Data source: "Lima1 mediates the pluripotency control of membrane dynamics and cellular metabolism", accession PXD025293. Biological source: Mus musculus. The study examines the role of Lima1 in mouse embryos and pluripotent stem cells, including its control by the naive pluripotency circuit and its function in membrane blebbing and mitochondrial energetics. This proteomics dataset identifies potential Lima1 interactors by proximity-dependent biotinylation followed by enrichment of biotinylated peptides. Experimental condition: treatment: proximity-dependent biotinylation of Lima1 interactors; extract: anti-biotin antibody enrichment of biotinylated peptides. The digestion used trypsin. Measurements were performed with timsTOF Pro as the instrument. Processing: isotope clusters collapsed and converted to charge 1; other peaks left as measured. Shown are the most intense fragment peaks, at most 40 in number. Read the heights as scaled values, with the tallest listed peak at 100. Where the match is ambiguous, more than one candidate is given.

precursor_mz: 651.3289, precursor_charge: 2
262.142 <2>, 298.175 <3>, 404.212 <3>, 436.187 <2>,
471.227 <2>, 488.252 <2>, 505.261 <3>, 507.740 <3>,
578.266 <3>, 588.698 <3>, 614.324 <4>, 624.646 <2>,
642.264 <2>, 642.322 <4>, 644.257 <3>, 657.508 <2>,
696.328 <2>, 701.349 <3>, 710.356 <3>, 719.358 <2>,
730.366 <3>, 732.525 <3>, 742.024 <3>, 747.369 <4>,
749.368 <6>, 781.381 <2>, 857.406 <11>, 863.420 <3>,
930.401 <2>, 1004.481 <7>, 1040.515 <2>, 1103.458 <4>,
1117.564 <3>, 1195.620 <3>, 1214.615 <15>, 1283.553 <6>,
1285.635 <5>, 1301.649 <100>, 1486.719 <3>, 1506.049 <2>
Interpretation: SPLFSQHTAADK
ID confidence: 99%
Modified residues: none
Elemental formula: C57H88N16O19
Calculated mass: 1300.6412 Da
Bonds covered: 9 of 11
Taxon: Mus musculus
Measured neutral mass: 1300.643 Da
Residues the ladder does not order: S5-Q6
What each peak is: 1301.649 is precursor | 1214.615 is y11 | 857.406 is y8 | 1004.481 is y9 | 642.322 is y6 | 404.212 is y4 | 505.261 is y5 | 1117.564 is y10 | 298.175 is b3 | 578.266 is b11^2 | 262.142 is y2 | 1040.515 is b10